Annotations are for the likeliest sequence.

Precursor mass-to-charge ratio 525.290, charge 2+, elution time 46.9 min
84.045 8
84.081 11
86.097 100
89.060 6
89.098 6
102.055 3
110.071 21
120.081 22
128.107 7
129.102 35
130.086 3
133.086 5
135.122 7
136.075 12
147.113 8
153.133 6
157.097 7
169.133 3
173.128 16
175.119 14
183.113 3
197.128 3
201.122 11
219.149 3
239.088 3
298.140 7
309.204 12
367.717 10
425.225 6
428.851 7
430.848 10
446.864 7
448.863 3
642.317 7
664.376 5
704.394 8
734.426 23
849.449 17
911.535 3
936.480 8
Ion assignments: 153.133 [y1], 734.426 [y6], 367.717 [y6++], 849.449 [y7], 425.225 [y7++], 936.480 [y8], 201.122 [b2], 135.122 [y1-H2O], 183.113 [b2-H2O], 298.140 [b3-H2O], 173.128 [a2], 86.097 [L/I immonium]
Proposed sequence: LSDPANWLK(+6.02) (very strong)
Theoretical neutral mass: 1048.5649 Da
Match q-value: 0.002
Protein match: Cadherin-2 (Cdh2, P15116)
Protein positions: 537-545
Organism: Mus musculus
Observed mass: 1048.565 Da
Residues whose order the peaks leave open: P4-L8

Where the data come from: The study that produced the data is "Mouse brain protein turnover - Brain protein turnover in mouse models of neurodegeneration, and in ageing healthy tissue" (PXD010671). The origin of the sample is Mus musculus. Conditions of this sample: medium: heavy lysine (13C6-lysine) diet. Digestion enzyme: trypsin. Mass spectrometer Q Exactive, fragmentation HCD.